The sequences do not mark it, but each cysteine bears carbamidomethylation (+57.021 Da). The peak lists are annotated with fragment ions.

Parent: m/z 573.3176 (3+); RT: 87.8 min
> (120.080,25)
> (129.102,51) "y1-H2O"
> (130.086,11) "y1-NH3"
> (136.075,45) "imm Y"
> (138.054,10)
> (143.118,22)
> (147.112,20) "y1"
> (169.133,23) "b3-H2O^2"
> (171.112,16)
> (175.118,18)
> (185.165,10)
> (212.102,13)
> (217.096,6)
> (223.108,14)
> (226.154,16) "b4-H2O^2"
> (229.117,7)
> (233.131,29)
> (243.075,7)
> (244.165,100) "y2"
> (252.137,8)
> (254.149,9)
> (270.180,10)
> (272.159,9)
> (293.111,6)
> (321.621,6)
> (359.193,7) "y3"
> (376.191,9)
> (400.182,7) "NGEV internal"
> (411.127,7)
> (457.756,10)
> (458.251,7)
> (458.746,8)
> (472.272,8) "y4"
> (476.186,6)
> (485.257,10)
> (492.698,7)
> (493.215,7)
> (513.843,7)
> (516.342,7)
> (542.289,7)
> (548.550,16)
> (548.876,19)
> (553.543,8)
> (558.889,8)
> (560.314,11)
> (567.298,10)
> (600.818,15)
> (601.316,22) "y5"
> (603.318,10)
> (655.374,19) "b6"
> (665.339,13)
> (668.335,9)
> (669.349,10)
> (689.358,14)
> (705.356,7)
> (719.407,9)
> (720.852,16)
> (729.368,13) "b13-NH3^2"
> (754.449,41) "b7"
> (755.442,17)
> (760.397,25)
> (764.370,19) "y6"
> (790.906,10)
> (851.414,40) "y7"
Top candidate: IKINGEVLSYELDPK
Chance of being right: 99%
Formula: C78H128N18O25; Precursor error: +0.7 ppm; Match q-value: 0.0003; Precursor neutral mass: 1716.931 Da; Residues the ladder does not order: I1-E6

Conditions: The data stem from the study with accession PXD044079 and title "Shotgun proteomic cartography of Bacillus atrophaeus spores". Species sampled: Bacillus atrophaeus ATCC 9372. Sample conditions: strain: ATCC 9372; material: spores; extract: SDS-PAGE single band, trypsin digest. The proteins had been digested by trypsin. Instrument: Q Exactive HF.